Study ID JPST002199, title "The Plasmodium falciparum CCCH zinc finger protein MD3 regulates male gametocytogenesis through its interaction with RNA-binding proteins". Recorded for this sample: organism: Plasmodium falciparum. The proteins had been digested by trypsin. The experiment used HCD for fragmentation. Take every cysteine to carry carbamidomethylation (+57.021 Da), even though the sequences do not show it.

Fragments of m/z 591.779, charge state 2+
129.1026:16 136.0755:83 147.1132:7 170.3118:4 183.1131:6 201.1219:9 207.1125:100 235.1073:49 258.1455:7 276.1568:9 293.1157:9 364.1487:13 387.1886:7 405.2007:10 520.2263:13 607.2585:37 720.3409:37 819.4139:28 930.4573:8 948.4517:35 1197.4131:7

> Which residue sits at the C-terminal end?
Lysine, symbol K.

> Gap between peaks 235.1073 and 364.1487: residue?
Gap: 129.0414 | Match: glutamate (E) | Residue mass: 129.0426

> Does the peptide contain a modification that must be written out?
No modifications to list.

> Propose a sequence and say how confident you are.
AYEVLSDEEK (0.99)

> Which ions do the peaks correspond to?
129.1026	y(1)-H2O
136.0755	imm(Y)
147.1132	y(1)
183.1131	internal LS-H2O
201.1219	internal LS
207.1125	a(2)
235.1073	b(2)
258.1455	y(2)-H2O
276.1568	y(2)
293.1157	internal YE
364.1487	b(3)
387.1886	y(3)-H2O
405.2007	y(3)
520.2263	y(4)
607.2585	y(5)
720.3409	y(6)
819.4139	y(7)
930.4573	y(8)-H2O
948.4517	y(8)

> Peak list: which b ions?
b2 and b3.

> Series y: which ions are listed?
y1, y2, y3, y4, y5, y6, y7 and y8.

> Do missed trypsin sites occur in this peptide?
No, none.

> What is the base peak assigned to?
The ion at m/z 207.1125 is a(2), corresponding to the first 2 residues (AY), charge 1+, minus CO.